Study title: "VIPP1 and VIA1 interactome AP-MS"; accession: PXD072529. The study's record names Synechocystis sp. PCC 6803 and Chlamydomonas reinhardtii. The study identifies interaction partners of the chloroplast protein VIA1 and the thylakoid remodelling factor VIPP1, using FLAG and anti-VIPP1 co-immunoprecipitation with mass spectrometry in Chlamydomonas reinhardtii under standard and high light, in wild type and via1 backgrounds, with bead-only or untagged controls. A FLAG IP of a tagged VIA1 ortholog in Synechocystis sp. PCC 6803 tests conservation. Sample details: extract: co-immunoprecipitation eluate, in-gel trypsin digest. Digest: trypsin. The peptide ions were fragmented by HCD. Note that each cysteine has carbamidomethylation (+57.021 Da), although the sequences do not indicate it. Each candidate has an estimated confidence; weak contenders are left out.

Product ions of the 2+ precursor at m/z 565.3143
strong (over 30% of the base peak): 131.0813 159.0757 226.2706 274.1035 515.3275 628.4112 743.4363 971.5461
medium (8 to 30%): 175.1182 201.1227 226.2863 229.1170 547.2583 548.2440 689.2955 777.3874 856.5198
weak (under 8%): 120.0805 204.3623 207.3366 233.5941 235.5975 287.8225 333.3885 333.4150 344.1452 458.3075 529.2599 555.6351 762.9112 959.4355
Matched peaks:
m/z 175.1182: y1
m/z 458.3075: y4
m/z 515.3275: y5
m/z 628.4112: y6
m/z 743.4363: y7
m/z 856.5198: y8
m/z 971.5461: y9
m/z 159.0757: b2
m/z 274.1035: b3
m/z 131.0813: a2
m/z 201.1227: internal DL-CO
m/z 229.1170: internal DL
m/z 344.1452: internal DLD
Sequence: SADLDLGVIAR - 0.99
Molecular formula: C48H84N14O17; Calculated mass: 1128.6139 Da; Share of listed intensity explained: 59%; Bond coverage: 7 of 10; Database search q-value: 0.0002; Protein's organism: Chlamydomonas reinhardtii; Neutral mass: 1128.614 Da; Order not shown by the fragments: S1-A2, V8-A10